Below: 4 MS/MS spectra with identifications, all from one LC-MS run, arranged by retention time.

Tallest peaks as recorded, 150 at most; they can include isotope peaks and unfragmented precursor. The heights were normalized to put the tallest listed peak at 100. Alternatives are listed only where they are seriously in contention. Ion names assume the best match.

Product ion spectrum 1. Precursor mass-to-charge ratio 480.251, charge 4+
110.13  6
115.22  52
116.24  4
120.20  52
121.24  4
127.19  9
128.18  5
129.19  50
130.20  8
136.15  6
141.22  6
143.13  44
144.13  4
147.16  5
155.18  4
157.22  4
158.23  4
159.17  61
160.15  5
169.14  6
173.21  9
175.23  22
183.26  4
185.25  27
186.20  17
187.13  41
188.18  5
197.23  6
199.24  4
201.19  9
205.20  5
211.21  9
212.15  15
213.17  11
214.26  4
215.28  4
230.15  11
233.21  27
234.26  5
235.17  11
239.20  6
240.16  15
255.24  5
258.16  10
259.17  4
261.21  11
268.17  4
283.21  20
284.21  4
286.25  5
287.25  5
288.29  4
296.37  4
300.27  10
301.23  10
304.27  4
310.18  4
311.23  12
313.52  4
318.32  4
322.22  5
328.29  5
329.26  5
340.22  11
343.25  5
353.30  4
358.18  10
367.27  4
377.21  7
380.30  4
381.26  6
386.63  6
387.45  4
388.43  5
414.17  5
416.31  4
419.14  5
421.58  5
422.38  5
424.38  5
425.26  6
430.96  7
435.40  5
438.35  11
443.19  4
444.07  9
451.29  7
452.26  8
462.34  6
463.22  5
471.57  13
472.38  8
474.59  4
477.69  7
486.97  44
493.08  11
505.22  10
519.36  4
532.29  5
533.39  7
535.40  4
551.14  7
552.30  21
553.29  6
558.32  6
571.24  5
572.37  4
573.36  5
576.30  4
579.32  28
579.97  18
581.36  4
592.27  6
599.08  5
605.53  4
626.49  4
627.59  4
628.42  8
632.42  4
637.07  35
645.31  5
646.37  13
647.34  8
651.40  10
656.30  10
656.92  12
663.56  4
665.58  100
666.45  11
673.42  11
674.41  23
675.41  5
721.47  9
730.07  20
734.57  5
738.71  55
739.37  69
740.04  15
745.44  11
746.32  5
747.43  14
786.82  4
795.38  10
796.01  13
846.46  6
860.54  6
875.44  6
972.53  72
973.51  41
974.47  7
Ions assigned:
175.23,y1
304.27,y2
451.29,y3
552.30,y4
651.40,y5
875.44,y7
972.53,y8
486.97,y8^2+
579.32,y10^2+
637.07,y11^2+
665.58,y12^2+
738.71,y13^2+
795.38,y14^2+
143.13,b2
230.15,b3
329.26,b4
646.37,b7
730.07,y13-H2O^2+
212.15,b3-H2O
311.23,b4-H2O
115.22,a2
301.23,a4
110.13,H immonium
120.20,F immonium
553.29,y4 M+1
973.51,y8 M+1
Proposed sequence: AASVIFGDGKPHSVTFER - high
Mods: none
Molecular formula: C86H132N24O26
Theoretical neutral mass: 1916.9745 Da
Intensity explained: 39%
Cleavages seen: 14 of 17
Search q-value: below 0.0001
Source protein: Uncharacterized protein (SPN3US_0201, G5DEU4)
Taxon: Salmonella phage
Order taken from the database: G9-K10, H12-S13

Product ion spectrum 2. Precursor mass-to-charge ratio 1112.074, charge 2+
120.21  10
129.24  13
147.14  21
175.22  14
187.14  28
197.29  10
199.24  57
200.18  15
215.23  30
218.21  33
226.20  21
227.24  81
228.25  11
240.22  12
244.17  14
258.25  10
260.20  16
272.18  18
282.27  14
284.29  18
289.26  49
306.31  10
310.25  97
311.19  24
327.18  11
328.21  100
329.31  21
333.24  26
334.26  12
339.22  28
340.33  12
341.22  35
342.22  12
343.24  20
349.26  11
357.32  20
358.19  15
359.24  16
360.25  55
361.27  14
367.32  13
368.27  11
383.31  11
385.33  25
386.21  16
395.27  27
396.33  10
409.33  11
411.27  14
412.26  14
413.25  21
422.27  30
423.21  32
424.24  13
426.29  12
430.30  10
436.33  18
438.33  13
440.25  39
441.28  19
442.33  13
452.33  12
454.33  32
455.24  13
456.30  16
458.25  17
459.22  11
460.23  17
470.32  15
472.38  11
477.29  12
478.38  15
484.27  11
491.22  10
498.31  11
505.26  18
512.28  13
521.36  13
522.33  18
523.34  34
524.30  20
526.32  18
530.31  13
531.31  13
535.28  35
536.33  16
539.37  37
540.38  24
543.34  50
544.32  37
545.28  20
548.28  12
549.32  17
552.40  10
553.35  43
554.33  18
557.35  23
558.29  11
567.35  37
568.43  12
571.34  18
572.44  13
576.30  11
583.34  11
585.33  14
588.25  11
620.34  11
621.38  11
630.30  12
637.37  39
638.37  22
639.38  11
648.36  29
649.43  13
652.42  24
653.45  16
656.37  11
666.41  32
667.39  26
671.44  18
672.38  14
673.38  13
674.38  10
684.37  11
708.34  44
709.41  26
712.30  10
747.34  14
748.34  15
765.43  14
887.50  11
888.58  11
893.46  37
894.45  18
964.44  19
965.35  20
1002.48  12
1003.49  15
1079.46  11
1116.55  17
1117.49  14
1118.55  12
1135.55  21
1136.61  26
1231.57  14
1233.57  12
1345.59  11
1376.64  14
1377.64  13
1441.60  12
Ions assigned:
147.14,y1
218.21,y2
289.26,y3
360.25,y4
523.34,y5
637.37,y6
708.34,y7
893.46,y9
964.44,y10
1135.55,y12
227.24,b2
328.21,b3
498.31,b5
585.33,b6
684.37,b7
272.18,y3-NH3
343.24,y4-NH3
620.34,y6-NH3
310.25,b3-H2O
567.35,b6-H2O
666.41,b7-H2O
765.43,b8-H2O
199.24,a2
470.32,a5
557.35,a6
361.27,y4 M+1
568.43,b6-H2O M+1
709.41,y7 M+1
894.45,y9 M+1
Proposed sequence: IITIGSVVGTM[Oxidation]GNAGQANYAAAK - high
Mods: oxidation on M11
Molecular formula: C95H159N27O32S
Theoretical neutral mass: 2222.1365 Da
Intensity explained: 32%
Cleavages seen: 15 of 22
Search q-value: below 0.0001
Order taken from the database: I4-G5, V8-M11, G12-N13, G15-Q16

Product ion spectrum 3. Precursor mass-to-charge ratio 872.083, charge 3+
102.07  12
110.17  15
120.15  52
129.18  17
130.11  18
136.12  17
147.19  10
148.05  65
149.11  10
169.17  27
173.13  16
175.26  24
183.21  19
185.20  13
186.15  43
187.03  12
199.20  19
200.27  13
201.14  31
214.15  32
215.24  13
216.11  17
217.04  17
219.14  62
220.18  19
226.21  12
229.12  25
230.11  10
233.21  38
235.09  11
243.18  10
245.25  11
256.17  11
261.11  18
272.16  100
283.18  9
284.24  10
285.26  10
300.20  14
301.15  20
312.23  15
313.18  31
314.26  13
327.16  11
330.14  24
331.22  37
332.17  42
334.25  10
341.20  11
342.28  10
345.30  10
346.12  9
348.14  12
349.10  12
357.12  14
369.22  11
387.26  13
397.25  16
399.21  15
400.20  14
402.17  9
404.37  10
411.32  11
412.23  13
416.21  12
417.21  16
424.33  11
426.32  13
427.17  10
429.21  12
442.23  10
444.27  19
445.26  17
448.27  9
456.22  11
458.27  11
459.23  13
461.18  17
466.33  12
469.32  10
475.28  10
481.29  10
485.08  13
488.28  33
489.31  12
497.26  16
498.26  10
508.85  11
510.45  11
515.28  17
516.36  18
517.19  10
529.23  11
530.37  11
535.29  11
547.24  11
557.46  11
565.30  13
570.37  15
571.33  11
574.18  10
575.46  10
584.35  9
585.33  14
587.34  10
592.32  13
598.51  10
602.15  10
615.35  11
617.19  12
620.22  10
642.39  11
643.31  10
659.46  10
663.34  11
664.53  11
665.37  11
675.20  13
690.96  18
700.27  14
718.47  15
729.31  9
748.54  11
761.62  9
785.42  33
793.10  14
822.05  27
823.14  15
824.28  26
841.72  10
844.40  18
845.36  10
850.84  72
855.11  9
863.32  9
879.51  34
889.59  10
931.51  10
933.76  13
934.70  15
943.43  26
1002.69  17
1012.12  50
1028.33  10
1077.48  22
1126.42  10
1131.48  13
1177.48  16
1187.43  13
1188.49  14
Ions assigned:
175.26,y1
272.16,y2
201.14,y3^2+
488.28,y4
700.27,y6
690.96,y12^2+
748.54,y13^2+
822.05,y14^2+
879.51,y15^2+
1012.12,y17^2+
785.42,y20^3+
261.11,b2
332.17,b3
461.18,b4
592.32,b5
729.31,b6
233.21,a2
110.17,H immonium
120.15,F immonium
489.31,y4 M+1
Proposed sequence: M[Oxidation]IAEMHQDFDALNILRPDSEPR - high
Mods: oxidation on M1
Molecular formula: C111H176N32O37S2
Theoretical neutral mass: 2613.2316 Da
Intensity explained: 23%
Cleavages seen: 14 of 21
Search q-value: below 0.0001
Order taken from the database: M1-I2, A11-R16, P17-D18

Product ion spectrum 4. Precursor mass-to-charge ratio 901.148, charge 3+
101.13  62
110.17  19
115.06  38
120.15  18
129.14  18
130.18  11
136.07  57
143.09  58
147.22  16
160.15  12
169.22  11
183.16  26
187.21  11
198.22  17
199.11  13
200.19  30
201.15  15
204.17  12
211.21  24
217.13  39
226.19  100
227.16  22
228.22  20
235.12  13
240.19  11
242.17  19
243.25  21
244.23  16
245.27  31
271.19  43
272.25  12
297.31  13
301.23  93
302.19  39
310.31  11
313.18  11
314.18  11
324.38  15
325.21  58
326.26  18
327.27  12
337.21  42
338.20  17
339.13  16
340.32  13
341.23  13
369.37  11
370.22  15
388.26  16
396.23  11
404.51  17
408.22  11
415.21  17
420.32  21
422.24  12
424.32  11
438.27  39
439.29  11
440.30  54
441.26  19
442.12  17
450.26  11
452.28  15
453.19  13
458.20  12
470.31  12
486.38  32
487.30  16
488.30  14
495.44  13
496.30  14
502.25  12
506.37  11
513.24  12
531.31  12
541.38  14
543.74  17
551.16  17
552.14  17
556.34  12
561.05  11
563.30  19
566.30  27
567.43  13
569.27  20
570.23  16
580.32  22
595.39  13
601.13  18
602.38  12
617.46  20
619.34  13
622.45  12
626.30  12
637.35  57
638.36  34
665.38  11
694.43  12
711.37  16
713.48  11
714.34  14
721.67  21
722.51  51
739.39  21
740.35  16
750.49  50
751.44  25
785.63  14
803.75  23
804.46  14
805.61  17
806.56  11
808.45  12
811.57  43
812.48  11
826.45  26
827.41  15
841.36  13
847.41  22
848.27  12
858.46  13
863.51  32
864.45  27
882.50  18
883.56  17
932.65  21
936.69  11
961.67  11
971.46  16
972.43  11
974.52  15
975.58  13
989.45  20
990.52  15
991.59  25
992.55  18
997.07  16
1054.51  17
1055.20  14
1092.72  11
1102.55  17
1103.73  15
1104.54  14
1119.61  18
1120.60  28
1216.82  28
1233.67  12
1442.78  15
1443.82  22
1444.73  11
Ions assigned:
147.22,y1
204.17,y2
301.23,y3
438.27,y4
566.30,y5
637.35,y6
750.49,y7
863.51,y8
991.59,y9
1119.61,y10
1442.78,y13
803.75,y14^2+
143.09,b2
271.19,b3
496.30,b5
595.39,b6
129.14,y1-H2O
619.34,y6-H2O
974.52,y9-NH3
115.06,a2
110.17,H immonium
136.07,Y immonium
439.29,y4 M+1
567.43,y5 M+1
751.44,y7 M+1
992.55,y9 M+1
Proposed sequence: AAQPQVDEGLSYPLLQQLLAQHPGK - high
Mods: none
Molecular formula: C121H193N33O37
Theoretical neutral mass: 2700.4235 Da
Intensity explained: 25%
Cleavages seen: 16 of 24
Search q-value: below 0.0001
Order taken from the database: P4-Q5, D7-S11, P13-L15

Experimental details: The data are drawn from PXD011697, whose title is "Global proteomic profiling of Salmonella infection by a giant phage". Taxonomy: Salmonella phage SPN3US. Sample conditions: material: cells; medium: M9CA medium with glucose. Cleavage enzyme: trypsin. The peptides were measured on Orbitrap Fusion Lumos. Fragment masses are of low resolution, good to about 0.5 m/z.